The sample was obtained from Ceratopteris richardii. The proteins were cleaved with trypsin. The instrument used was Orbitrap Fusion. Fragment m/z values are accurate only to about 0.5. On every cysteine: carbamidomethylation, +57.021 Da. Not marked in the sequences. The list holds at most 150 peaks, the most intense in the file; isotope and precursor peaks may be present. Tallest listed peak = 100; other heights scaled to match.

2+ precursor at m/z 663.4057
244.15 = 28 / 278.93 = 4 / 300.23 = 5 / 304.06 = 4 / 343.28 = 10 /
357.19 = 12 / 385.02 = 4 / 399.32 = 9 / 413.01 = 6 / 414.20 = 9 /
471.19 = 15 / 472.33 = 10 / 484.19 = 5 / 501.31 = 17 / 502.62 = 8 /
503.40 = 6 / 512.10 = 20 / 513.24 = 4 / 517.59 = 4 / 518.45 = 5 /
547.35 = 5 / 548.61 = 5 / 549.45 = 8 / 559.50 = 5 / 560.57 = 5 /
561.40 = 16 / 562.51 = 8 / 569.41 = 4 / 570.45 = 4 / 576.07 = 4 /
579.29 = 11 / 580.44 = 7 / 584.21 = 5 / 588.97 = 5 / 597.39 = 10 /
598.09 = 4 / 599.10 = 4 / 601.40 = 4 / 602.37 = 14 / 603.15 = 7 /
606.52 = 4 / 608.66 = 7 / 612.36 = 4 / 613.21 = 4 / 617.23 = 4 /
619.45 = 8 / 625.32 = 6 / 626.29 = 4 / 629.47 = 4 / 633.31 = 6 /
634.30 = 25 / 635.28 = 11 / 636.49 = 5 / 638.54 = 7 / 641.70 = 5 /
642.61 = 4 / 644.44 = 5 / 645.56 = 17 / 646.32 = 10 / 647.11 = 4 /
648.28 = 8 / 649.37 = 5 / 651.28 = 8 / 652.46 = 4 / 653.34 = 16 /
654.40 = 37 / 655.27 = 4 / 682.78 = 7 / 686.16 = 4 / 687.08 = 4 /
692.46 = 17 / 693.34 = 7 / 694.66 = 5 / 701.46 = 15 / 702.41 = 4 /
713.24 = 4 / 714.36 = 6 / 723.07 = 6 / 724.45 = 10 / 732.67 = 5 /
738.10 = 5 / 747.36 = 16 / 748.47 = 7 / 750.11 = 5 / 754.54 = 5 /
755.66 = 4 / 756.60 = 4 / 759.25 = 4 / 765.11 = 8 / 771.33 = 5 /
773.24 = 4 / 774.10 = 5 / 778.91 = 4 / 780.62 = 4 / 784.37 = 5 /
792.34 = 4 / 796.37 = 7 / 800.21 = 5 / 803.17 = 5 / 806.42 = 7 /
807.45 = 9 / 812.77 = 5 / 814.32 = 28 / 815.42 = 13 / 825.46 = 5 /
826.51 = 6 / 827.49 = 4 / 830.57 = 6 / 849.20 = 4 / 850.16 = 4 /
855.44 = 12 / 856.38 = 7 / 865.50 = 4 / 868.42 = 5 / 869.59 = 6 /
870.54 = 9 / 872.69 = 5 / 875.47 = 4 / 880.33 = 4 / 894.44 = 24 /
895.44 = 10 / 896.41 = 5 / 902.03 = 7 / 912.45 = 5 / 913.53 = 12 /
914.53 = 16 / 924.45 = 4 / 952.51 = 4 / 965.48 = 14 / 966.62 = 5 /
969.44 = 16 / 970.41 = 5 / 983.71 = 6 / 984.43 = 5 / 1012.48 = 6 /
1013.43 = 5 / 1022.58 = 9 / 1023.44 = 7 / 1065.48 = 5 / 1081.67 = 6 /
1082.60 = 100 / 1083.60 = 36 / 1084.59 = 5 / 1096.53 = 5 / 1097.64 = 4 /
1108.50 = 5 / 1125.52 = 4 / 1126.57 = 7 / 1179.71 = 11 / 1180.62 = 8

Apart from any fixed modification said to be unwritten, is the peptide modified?
No, none.

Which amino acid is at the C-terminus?
Lysine [K].

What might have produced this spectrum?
{"IDALVIVTSAVPK": "99%"}

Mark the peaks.
y2 244.15
b3 300.23
y3 343.28
y4 414.20
y5 501.31
a6 597.39
y6 602.37
b6 625.32
prec-18^2+ 654.40
y7 701.46
y7 iso1 702.41
b7 724.45
b8-18 807.45
b8 825.46
b9-18 894.44
b9-18 iso1 895.44
b9 912.45
y9 913.53
b10-18 965.48
b10-18 iso1 966.62
b11 1082.60
b11 iso1 1083.60
b12 1179.71
b12 iso1 1180.62

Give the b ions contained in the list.
b3, b6, b7, b8, b9, b11 and b12.

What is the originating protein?
NAD(P)-binding domain-containing protein (KP509_28G042600, A0A8T2RDC5), residues 115 to 127.